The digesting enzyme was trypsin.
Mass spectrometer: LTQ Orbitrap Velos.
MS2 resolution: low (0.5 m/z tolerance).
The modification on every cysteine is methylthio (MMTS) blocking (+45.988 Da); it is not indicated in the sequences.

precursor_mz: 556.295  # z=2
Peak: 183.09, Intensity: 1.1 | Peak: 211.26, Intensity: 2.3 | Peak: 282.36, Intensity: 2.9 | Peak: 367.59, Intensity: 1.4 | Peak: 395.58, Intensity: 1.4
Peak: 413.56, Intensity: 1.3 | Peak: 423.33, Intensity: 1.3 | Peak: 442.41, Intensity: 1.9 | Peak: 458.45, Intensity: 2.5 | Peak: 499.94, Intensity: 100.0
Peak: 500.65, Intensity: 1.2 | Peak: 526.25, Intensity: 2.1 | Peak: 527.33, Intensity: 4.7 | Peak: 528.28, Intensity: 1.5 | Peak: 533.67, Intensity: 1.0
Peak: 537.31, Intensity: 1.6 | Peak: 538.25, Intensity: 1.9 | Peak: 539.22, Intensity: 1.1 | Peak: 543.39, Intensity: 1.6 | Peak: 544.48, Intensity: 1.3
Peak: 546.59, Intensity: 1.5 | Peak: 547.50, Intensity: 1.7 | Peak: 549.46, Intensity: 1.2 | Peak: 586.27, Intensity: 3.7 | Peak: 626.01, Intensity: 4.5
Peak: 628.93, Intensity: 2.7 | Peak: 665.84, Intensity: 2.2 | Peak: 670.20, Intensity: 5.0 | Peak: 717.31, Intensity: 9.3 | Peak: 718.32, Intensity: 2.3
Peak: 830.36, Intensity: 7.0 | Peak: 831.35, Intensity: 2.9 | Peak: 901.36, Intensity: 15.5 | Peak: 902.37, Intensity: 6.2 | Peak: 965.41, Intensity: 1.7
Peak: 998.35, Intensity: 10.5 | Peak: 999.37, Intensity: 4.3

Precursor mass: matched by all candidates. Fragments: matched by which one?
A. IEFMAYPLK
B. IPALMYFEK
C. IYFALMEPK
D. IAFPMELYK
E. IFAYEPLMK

B = IPALMYFEK.

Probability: 99%
Fragment annotation: 499.94 [y8 2+], 901.36 [y7], 998.35 [y8], 717.31 [y5], 830.36 [y6], 902.37 [y7 isotope], 999.37 [y8 isotope], 586.27 [y4], 831.35 [y6 isotope], 718.32 [y5 isotope], 211.26 [b2], 526.25 [b5], 965.41 [b8]